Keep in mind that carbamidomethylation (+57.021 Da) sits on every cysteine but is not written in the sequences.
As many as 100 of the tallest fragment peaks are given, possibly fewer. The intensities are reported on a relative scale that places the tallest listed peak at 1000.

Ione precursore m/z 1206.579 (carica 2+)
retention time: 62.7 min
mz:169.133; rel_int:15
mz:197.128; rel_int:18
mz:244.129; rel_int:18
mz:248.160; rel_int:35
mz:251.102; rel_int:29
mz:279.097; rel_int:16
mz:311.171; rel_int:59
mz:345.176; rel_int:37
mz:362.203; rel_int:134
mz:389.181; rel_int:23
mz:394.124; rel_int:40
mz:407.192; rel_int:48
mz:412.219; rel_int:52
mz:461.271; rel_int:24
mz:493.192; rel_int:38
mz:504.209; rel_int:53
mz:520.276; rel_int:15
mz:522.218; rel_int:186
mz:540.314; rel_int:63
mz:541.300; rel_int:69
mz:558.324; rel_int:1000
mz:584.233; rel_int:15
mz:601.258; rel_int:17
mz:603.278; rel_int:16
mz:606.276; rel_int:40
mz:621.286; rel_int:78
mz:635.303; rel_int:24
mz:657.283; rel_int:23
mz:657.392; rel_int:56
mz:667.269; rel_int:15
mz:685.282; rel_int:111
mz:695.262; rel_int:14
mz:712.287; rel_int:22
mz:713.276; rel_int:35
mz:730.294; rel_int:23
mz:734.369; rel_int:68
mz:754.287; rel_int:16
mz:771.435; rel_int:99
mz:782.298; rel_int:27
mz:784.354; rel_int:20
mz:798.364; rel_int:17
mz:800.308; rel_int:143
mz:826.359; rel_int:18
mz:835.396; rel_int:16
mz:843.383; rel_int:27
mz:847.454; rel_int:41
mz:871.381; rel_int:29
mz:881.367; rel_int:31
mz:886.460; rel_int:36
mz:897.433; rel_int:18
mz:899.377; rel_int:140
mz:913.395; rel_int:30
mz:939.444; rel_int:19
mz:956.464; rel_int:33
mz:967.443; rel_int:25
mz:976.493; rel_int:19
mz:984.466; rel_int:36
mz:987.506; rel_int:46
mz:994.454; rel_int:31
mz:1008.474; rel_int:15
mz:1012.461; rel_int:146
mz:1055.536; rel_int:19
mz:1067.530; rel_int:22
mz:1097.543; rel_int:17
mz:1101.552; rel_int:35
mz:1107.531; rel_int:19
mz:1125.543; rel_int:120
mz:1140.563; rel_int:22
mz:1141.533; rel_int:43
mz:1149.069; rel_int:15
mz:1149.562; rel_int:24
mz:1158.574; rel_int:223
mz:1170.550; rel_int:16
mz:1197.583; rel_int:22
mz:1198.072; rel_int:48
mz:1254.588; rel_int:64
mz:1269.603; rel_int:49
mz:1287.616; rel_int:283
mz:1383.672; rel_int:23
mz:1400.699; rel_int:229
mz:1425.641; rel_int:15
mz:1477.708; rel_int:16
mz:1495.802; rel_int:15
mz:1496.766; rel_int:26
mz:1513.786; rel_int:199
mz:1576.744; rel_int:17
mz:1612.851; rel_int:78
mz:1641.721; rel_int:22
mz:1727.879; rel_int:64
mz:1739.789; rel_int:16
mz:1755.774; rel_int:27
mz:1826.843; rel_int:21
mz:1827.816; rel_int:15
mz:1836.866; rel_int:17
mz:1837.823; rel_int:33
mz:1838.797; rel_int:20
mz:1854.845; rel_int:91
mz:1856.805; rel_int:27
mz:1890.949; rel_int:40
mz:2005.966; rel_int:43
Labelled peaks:
ion	m/z
int. VP-CO	169.133
int. VP	197.128
int. KD	244.129
y2	248.160
a2	251.102
b2	279.097
int. NVP	311.171
y3-NH3	345.176
y3	362.203
b3-H2O	389.181
int. DYD	394.124
b3	407.192
int. PVNT	412.219
y4	461.271
int. DYDV	493.192
b4-H2O	504.209
b4	522.218
y5-H2O	540.314
y5-NH3	541.300
y5	558.324
y12-H2O 2+	635.303
a5	657.283
y6	657.392
b5-H2O	667.269
b5	685.282
y7	771.435
b6-H2O	782.298
b6	800.308
a7	871.381
b7-H2O	881.367
y8	886.460
b7	899.377
b17-H2O 2+	967.443
a8	984.466
y9	987.506
b8-H2O	994.454
b8	1012.461
y19 2+	1067.530
a9	1097.543
y10	1101.552
b9-H2O	1107.531
b9	1125.543
y11-H2O	1140.563
y20 2+	1149.069
y20 2+ isotope	1149.562
y11	1158.574
parent-H2O 2+	1197.583
parent-NH3 2+	1198.072
b10	1254.588
y12-H2O	1269.603
y12	1287.616
y13-NH3	1383.672
y13	1400.699
b12	1425.641
y14-NH3	1496.766
y14	1513.786
y15	1612.851
b14	1641.721
y16	1727.879
b15	1755.774
a16	1826.843
b16-NH3	1837.823
b16	1854.845
y17	1890.949
y18	2005.966
Candidate sequences:
1. DYKDYDVLIEGNTDNVPVNTK	firm
Mods: none; Chemical formula: C105H162N26O39; Intensity explained: 85%; Bond coverage: 19 of 20; Organism: Segatella baroniae; Measured neutral mass: 2411.143 Da; Order not shown by the fragments: T20-K21

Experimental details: The material is from Segatella baroniae B14. The sample: strain: B14; material: cells; medium: M2-B. The proteins were cleaved with trypsin. Spectra were acquired by HCD fragmentation; the instrument was Q Exactive HF.